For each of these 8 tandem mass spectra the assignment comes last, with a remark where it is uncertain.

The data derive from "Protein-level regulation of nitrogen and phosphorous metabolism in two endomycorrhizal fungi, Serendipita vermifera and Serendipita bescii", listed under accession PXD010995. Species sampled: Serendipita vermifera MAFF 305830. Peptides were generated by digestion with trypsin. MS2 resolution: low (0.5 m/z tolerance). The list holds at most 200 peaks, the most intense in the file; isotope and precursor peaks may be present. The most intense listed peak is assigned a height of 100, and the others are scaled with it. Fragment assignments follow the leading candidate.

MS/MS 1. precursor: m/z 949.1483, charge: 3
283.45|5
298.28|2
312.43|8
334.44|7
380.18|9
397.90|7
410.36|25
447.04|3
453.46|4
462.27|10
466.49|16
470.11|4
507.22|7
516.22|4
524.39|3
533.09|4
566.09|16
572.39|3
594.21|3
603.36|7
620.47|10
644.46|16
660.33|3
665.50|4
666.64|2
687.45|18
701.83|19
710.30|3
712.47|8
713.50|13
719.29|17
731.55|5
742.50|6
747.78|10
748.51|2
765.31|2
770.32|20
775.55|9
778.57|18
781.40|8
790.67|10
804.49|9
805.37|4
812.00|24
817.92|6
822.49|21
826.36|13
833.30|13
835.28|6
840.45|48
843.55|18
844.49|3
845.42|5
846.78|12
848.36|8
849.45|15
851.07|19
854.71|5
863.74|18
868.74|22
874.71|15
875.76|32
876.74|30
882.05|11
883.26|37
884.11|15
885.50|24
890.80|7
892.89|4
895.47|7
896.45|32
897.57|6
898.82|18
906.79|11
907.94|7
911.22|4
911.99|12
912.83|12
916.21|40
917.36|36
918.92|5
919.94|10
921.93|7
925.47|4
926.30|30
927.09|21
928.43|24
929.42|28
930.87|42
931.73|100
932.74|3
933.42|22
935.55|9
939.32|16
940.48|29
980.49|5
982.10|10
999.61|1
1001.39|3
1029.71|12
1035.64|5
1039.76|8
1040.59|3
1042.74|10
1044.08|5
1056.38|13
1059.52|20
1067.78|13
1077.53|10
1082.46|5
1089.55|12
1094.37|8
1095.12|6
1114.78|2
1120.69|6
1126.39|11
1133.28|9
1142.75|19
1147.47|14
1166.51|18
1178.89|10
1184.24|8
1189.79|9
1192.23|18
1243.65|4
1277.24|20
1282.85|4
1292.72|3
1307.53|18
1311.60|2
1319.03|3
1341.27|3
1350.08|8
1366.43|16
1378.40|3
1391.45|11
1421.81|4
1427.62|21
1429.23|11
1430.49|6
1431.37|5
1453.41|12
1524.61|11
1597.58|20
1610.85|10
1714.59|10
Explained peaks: 462.27 = y4; 931.73 = y9; 466.49 = y9++; 1059.52 = y10; 747.78 = y13++; 929.42 = y17++; 603.36 = b5; 1192.23 = b22++; 516.22 = y5-NH3; 932.74 = y9 13C
Ranking: {"RFAIN[Deamidated]STVPSGGYTWFQGELVAVGMR selected as M+1": 0.50}
Precursor neutral mass: 2844.423 Da (M+1 peak)

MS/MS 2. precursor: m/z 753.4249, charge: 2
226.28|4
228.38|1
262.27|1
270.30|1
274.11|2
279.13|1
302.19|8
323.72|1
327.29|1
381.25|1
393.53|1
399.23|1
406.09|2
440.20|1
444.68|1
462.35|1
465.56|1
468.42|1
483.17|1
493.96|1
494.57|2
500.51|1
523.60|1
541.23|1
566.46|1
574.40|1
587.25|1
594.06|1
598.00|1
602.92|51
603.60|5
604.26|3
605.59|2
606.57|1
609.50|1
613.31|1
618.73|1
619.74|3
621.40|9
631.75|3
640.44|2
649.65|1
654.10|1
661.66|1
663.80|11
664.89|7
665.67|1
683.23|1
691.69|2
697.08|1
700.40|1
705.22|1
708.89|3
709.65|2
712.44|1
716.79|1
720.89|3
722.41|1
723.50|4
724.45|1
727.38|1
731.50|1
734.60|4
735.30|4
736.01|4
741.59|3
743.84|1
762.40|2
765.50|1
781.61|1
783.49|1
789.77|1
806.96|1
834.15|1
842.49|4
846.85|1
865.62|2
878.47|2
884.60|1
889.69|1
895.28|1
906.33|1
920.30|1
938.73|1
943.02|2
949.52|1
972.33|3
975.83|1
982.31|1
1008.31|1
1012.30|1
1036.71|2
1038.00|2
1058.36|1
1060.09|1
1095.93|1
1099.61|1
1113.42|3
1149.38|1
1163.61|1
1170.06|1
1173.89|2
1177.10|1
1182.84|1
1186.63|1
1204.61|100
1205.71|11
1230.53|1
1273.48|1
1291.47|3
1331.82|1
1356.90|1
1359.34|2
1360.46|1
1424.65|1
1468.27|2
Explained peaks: 878.47 = y8; 1204.61 = y12; 602.92 = y12++; 302.19 = b2; 741.59 = b7; 842.49 = b8; 1113.42 = b11; 723.50 = b7-H2O; 274.11 = a2; 724.45 = b7-H2O 13C; 1205.71 = y12 13C
Ranking: {"[Carbamidomethyl]-IMPAGTITGLTFVK": 0.70}
Precursor neutral mass: 1504.835 Da

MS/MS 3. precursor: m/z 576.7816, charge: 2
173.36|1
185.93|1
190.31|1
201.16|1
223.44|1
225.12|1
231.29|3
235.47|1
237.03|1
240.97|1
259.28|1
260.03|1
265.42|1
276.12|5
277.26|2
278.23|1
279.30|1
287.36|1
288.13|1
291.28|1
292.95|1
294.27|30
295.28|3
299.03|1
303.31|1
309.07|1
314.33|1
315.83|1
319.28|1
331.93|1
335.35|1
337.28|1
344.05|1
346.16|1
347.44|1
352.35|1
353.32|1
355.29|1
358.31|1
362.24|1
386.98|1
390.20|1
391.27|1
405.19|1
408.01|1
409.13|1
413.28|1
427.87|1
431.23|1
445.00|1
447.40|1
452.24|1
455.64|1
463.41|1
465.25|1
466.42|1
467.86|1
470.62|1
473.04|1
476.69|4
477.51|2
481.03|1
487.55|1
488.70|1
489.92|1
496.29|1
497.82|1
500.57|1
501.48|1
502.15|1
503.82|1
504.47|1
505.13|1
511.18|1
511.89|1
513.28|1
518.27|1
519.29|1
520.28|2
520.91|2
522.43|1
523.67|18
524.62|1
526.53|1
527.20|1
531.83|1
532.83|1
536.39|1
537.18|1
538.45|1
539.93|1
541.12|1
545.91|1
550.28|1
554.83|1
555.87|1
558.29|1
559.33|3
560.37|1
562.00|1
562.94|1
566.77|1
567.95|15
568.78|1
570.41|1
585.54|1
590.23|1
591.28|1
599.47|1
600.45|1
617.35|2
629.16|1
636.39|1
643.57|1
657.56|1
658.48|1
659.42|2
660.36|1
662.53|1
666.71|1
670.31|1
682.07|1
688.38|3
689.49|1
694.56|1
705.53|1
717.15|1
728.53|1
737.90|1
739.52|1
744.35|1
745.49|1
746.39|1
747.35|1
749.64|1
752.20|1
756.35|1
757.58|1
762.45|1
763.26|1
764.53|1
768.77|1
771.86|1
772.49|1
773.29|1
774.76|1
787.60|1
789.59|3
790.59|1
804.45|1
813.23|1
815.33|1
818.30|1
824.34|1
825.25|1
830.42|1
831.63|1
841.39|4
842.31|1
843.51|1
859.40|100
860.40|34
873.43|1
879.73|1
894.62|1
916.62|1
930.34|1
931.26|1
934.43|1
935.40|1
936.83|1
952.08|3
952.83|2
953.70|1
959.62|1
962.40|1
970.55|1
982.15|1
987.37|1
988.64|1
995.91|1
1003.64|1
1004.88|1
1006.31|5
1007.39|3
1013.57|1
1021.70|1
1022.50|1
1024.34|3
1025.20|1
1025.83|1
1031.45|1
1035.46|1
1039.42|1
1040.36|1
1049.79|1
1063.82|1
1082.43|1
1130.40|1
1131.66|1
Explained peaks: 294.27 = y2; 688.38 = y6; 789.59 = y7; 476.69 = y8++; 859.40 = b8; 1006.31 = b9; 276.12 = y2-H2O; 841.39 = b8-H2O; 567.95 = prec-H2O++; 689.49 = y6 13C; 790.59 = y7 13C; 842.31 = b8-H2O 13C; 860.40 = b8 13C; 1007.39 = b9 13C
Ranking: {"LSYTAVSDFK plus a sodium ion in place of a proton (+21.982 Da), site not determined": 0.90}
Protein match: Glucoamylase (M408DRAFT_328496, A0A0C2WVD7) | Species: Serendipita vermifera | Precursor neutral mass: 1151.549 Da

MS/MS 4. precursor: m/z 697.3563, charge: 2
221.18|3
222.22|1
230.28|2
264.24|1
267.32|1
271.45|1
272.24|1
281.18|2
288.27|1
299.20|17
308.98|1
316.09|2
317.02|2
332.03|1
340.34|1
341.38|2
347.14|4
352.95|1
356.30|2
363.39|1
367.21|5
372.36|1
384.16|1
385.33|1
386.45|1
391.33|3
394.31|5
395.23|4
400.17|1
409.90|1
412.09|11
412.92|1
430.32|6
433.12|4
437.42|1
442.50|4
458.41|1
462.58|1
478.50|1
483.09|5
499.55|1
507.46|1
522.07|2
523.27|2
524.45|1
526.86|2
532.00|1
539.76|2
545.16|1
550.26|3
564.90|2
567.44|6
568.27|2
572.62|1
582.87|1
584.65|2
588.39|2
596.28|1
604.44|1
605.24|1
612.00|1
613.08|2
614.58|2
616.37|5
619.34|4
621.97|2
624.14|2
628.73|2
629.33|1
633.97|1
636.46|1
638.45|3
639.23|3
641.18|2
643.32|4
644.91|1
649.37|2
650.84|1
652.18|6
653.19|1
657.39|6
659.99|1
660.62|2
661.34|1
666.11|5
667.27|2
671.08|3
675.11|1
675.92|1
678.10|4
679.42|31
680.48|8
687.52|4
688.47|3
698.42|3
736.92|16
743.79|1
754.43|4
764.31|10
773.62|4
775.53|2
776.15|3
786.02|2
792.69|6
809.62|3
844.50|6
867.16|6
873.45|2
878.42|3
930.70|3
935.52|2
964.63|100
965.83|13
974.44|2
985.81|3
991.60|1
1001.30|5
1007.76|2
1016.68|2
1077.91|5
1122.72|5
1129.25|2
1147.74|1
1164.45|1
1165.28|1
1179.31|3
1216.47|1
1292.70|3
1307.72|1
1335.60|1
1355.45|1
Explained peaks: 657.39 = y6; 754.43 = y7; 964.63 = y9; 230.28 = b2; 430.32 = b4; 1122.72 = b11; 299.20 = b3-H2O; 412.09 = b4-H2O; 878.42 = b9-NH3; 412.92 = b4-H2O 13C; 965.83 = y9 13C
Ranking: {"DNSLPLD[Dehydrated]GTNLPR": 0.85}
Error: -1.2 ppm | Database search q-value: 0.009 | Protein match: mannan endo-1,4-beta-mannosidase (M408DRAFT_325950, A0A0C3B8J9) | Species: Serendipita vermifera | Precursor neutral mass: 1392.698 Da | Order not fixed by the main ion series: D1-N2, S3-L4, P5-L6, G8-L11, P12-R13

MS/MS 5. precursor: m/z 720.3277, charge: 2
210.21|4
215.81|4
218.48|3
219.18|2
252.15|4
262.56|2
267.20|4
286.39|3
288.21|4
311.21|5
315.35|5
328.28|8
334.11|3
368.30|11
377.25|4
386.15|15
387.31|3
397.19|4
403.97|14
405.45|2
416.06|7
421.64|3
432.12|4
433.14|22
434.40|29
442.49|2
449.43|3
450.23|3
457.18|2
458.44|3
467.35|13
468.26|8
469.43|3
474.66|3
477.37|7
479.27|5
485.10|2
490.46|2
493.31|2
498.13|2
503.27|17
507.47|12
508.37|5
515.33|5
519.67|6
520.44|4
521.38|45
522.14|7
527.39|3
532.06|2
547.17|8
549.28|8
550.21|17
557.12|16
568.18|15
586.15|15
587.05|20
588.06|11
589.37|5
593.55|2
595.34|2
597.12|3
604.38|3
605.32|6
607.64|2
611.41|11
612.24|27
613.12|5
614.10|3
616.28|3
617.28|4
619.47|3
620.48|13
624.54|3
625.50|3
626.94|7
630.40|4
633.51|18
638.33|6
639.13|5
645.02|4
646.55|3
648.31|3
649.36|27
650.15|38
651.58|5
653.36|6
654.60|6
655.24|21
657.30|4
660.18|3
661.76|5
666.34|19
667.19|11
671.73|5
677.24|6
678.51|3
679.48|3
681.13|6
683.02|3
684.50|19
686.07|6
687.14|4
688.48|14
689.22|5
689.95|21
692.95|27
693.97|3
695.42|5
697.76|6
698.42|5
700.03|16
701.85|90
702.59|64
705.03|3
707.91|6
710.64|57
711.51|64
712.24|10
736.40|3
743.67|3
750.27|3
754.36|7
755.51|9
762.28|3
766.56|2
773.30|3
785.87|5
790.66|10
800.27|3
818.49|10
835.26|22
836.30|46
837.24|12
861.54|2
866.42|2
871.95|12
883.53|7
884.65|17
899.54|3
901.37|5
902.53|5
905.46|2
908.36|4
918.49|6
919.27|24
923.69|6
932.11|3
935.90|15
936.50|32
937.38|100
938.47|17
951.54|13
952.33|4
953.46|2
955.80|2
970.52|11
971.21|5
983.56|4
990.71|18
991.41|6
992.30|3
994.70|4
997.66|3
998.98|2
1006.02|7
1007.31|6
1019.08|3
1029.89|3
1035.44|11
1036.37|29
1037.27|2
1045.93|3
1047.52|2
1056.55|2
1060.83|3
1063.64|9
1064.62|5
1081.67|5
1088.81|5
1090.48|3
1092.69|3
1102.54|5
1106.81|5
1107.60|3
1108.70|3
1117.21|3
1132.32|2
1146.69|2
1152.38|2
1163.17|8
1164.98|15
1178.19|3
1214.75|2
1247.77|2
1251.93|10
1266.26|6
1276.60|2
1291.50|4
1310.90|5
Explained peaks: 377.25 = y3; 434.40 = y4; 521.38 = y5; 650.15 = y6; 836.30 = y7; 937.38 = y8; 1036.37 = y9; 633.51 = y12++; 403.97 = b5; 503.27 = b6; 604.38 = b7; 919.27 = b9; 386.15 = b5-H2O; 586.15 = b7-H2O; 901.37 = b9-H2O; 711.51 = prec-H2O++; 387.31 = b5-H2O 13C; 837.24 = y7 13C; 938.47 = y8 13C; 1037.27 = y9 13C
Ranking: {"SSTGAVTWESGSN[Deamidated]R": 0.90}
Error: +5.8 ppm | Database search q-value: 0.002 | Protein match: Glucoamylase (M408DRAFT_328496, A0A0C2WVD7) | Species: Serendipita vermifera | Precursor neutral mass: 1438.641 Da | Order not fixed by the main ion series: T3-A5, S12-R14

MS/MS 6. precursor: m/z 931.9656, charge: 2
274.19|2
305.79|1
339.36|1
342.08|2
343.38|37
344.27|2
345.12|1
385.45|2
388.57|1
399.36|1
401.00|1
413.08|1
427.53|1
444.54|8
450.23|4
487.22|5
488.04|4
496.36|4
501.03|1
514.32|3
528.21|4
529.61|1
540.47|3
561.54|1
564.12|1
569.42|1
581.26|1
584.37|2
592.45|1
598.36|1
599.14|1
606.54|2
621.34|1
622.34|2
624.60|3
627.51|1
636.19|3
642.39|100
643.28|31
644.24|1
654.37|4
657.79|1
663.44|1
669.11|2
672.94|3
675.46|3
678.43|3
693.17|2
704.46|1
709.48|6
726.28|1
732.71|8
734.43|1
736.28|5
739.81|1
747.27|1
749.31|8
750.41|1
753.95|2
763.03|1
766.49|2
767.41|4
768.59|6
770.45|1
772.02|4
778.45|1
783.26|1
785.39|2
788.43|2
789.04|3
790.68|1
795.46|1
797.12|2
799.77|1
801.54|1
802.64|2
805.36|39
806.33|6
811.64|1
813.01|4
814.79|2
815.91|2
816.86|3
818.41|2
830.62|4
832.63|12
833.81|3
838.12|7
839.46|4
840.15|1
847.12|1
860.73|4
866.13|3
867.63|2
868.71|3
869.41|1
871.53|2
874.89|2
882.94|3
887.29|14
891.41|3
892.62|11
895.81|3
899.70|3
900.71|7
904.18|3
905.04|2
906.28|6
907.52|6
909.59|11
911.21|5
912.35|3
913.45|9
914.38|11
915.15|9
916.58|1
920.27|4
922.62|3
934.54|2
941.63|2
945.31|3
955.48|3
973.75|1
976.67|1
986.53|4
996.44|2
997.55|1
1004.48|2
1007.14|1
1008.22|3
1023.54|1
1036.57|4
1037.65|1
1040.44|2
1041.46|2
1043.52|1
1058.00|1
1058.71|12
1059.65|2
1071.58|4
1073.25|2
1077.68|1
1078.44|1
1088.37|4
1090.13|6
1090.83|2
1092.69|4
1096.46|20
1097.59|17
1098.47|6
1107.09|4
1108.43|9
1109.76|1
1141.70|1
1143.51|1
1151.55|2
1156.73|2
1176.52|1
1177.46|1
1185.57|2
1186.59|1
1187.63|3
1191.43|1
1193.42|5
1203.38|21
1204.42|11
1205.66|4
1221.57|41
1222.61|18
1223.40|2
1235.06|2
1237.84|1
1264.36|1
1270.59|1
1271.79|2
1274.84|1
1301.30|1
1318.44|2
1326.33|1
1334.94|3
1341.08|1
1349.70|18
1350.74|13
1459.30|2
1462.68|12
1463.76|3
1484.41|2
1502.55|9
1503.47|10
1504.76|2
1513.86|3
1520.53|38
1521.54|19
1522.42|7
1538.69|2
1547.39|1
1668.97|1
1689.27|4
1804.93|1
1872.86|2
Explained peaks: 343.38 = y3; 642.39 = y6; 805.36 = y7; 1096.46 = y9; 1349.70 = y12; 1462.68 = y13; 514.32 = b5; 767.41 = b8; 1058.71 = b10; 1221.57 = b11; 1520.53 = b14; 528.21 = y5-NH3; 496.36 = b5-H2O; 749.31 = b8-H2O; 1203.38 = b11-H2O; 1502.55 = b14-H2O; 643.28 = y6 13C; 750.41 = b8-H2O 13C; 806.33 = y7 13C; 1059.65 = b10 13C; 1097.59 = y9 13C; 1204.42 = b11-H2O 13C; 1222.61 = b11 13C; 1350.74 = y12 13C; 1463.76 = y13 13C; 1521.54 = b14 13C
Ranking: {"ADTLID[Dehydrated]GVYQYPTTPAR": 0.85}
Error: -2.4 ppm | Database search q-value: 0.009 | Protein match: Glycoside hydrolase family 16 protein (M408DRAFT_114310, A0A0C2XKC0) | Species: Serendipita vermifera | Precursor neutral mass: 1861.917 Da | Order not fixed by the main ion series: A1-L4, D6-V8, Y9-Q10, P12-T14, P15-R17

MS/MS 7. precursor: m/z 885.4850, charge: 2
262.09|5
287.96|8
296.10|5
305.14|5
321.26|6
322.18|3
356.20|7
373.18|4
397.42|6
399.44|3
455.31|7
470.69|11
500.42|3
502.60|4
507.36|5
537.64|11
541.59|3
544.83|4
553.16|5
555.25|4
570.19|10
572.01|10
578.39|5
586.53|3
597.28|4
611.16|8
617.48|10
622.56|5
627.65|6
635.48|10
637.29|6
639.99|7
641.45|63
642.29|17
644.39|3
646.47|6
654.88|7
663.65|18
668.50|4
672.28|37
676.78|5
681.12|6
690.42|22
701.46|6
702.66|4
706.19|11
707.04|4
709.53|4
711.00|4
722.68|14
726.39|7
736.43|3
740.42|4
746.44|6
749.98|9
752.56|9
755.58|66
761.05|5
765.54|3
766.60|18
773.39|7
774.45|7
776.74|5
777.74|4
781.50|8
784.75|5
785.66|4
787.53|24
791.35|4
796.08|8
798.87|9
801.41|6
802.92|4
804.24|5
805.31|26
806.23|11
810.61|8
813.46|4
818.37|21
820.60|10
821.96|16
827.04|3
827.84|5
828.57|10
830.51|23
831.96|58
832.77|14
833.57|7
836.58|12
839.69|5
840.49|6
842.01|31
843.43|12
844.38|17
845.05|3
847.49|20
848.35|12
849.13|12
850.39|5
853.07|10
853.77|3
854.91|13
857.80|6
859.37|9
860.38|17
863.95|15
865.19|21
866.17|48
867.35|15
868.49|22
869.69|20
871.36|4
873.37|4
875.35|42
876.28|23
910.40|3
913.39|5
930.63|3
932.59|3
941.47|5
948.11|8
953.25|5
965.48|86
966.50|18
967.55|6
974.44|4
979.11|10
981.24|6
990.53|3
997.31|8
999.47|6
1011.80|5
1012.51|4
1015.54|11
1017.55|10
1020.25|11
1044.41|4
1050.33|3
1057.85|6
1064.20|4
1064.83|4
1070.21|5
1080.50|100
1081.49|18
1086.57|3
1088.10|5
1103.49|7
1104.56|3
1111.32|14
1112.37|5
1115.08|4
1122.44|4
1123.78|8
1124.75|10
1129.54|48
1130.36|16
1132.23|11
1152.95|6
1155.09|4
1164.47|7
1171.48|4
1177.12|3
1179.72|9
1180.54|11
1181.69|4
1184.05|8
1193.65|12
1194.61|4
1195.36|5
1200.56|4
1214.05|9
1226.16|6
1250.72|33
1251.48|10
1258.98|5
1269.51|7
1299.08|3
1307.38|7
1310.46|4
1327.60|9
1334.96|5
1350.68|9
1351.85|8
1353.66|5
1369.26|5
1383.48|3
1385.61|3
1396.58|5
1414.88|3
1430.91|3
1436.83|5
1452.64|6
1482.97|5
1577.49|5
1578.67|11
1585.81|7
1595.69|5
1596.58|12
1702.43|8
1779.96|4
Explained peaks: 287.96 = y2; 641.45 = y5; 755.58 = y6; 868.49 = y7; 965.48 = y8; 1080.50 = y9; 1193.65 = y10; 1250.72 = y11; 690.42 = b7; 805.31 = b8; 1015.54 = b10; 1129.54 = b11; 1595.69 = b15; 672.28 = b7-H2O; 787.53 = b8-H2O; 1578.67 = b15-NH3; 642.29 = y5 13C; 806.23 = b8 13C; 966.50 = y8 13C; 1081.49 = y9 13C; 1130.36 = b11 13C; 1194.61 = y10 13C
Ranking: {"FATVTGIDPINPQQIR": 0.99}
Error: +4.7 ppm | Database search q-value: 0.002 | Protein match: Carbohydrate-binding module family 48 protein (M408DRAFT_129432, A0A0C3A7M0) | Species: Serendipita vermifera | Precursor neutral mass: 1768.955 Da | Order not fixed by the main ion series: F1-T5, P12-Q14

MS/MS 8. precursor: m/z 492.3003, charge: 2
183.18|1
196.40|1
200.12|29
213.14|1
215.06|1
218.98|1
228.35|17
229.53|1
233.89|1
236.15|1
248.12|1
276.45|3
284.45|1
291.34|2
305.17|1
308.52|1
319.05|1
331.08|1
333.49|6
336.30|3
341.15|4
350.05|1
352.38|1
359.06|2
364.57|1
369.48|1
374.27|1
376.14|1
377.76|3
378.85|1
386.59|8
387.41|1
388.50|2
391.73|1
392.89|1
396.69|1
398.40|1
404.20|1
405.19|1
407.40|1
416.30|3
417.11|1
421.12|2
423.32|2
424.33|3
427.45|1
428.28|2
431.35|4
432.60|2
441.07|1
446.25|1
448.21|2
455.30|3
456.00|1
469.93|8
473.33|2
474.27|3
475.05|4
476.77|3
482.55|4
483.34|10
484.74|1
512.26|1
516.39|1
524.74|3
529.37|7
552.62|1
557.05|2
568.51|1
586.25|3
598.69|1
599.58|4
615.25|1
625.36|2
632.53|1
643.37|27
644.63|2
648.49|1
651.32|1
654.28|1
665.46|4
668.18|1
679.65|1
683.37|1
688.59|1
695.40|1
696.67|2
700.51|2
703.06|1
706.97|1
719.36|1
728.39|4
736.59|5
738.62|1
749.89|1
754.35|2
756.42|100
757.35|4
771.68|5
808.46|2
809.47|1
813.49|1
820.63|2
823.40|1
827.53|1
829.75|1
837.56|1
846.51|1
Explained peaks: 529.37 = y5; 643.37 = y6; 756.42 = y7; 228.35 = b2; 341.15 = b3; 455.30 = b4; 665.46 = b6; 736.59 = b7; 625.36 = y6-H2O; 200.12 = a2; 483.34 = prec-H2O++; 757.35 = y7 13C
Ranking: {"[Carbamidomethyl]-GLLNPIATK": 0.65}
Precursor neutral mass: 982.586 Da